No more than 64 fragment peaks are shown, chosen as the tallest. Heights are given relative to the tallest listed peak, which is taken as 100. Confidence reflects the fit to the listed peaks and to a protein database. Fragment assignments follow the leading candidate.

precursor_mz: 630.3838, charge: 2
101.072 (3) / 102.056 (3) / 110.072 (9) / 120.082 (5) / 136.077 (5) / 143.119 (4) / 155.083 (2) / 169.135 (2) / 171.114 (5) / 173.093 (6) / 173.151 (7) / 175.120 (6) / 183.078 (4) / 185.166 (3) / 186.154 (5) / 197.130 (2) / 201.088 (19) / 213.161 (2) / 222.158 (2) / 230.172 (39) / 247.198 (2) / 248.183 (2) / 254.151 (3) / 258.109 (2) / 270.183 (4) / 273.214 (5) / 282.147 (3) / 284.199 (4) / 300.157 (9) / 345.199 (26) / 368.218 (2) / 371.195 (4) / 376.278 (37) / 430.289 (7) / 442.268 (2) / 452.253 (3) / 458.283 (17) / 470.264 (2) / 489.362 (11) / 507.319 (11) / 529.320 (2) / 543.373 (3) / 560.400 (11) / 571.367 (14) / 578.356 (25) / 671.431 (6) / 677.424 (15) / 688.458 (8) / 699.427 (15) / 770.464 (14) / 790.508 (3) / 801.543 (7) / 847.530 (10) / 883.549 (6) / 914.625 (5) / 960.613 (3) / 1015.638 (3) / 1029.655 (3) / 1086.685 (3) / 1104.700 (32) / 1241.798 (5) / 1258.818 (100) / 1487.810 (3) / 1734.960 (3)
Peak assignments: 102.06: a1, 173.09: a2, 183.08: b2-H2O, 201.09: b2, 230.17: cleaved tag, 270.18: int(VLG), 282.15: b3-H2O, 284.20: int(AVL), 300.16: b3, 376.28: y1, 442.27: a5, 452.25: b5-H2O, 470.26: b5, 507.32: y2, 578.36: y3, 677.42: y4, 790.51: y5, 847.53: y6, 960.61: y7
Peptide call: EAVLGLVAMK[+229.1629]
Match confidence: high, 99%
Modifications: a TMT 6/10/11-plex tag on K10 | Molecular formula: C54[13C]4H103N12[15N]O15S | Share of listed intensity explained: 34% | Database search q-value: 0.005 | Protein match: Dihydrolipoyllysine-residue succinyltransferase component of 2-oxoglutarate dehydrogenase complex (sucB, P52993) | Position in protein: 394-403 | Residues whose order the peaks leave open: E1-A2

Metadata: organism=Cupriavidus necator H16. Sample conditions: strain: H16; material: cells. enzyme=trypsin. Measured on Q Exactive. The software merged each recognised isotope cluster into one peak at charge 1.